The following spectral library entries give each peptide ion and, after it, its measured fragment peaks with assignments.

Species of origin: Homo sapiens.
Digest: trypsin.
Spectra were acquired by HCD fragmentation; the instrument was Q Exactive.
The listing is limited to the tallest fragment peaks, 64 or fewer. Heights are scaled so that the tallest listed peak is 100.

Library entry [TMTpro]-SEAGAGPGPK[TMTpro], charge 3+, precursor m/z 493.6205
101.071:3
116.071:4
147.076:3
155.081:55 <GP internal>
161.806:2
173.092:5
173.149:2
177.066:4
194.092:2
212.103:14 <GPG internal>
230.170:20
232.177:4
233.180:4
248.193:2
274.189:5
274.690:81 <y2 2+>
296.667:5
303.200:9 <y3 2+>
305.214:19 <whole tag>
325.178:4
351.727:16 <y4 2+>
362.720:4
364.252:4 <a1>
371.233:8
374.236:3
380.202:4
388.288:11
391.246:3
392.246:18 <b1>
409.386:2
450.317:5
451.320:93 <y1>
457.238:6
461.304:3
503.279:5 <b2-H2O>
520.289:2
521.289:49 <b2>
538.352:2
546.322:3
547.370:6
548.372:88 <y2>
564.332:9 <a3>
568.308:2
574.315:3 <b3-H2O>
587.384:3 <y3-H2O>
592.326:30 <b3>
604.391:4
605.394:82 <y3>
621.355:4 <a4>
622.334:5
631.336:11 <b4-H2O>
635.405:2
647.209:2
648.343:6
649.347:100 <b4>
692.390:26 <a5>
702.376:4 <b5-H2O>
702.446:12 <y4>
720.385:40 <b5>
749.409:5 <a6>
759.396:4 <b6-H2O>
759.468:3 <y5>
776.403:2
777.406:57 <b6>
Reliability: 0.99

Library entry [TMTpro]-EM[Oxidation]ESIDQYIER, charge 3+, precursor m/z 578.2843
101.071:10 <Q immonium>
102.055:24 <E immonium>
110.072:26
116.071:8
120.081:12
136.076:27 <Y immonium>
158.092:11 <y1-NH3>
171.076:8
173.128:16 <SI-CO internal>
175.119:70 <y1>
185.165:33
199.071:10
199.180:10
201.124:7 <SI internal>
213.160:25
230.170:13
236.148:9
243.134:12 <IE internal>
244.093:35 <DQ internal>
249.160:9
259.150:21
269.125:10
287.135:12 <y2-NH3>
291.149:12
304.161:20 <y2>
305.214:24 <whole tag>
309.674:7
323.225:8
323.672:12
344.185:10
349.177:9
353.190:9
358.182:18
400.218:8 <y3-NH3>
406.261:12 <a1>
407.156:14 <DQY internal>
417.245:41 <y3>
434.257:100 <b1>
451.319:18
517.294:15 <b2-CH4SO>
580.310:29 <y4>
581.290:35 <b2>
589.294:14
618.341:8
646.335:17 <b3-CH4SO>
682.339:7 <a3>
690.354:7 <y5-H2O>
691.340:22 <y5-NH3>
708.367:43 <y5>
710.332:21 <b3>
715.357:7
718.336:21
733.363:11 <b4-CH4SO>
779.357:16 <b4-H2O>
797.365:15 <b4>
823.394:56 <y6>
831.420:23
936.478:12 <y7>
944.503:24
979.626:7
983.641:9
984.648:10
993.584:15
1023.509:7 <y8>
Reliability: 0.99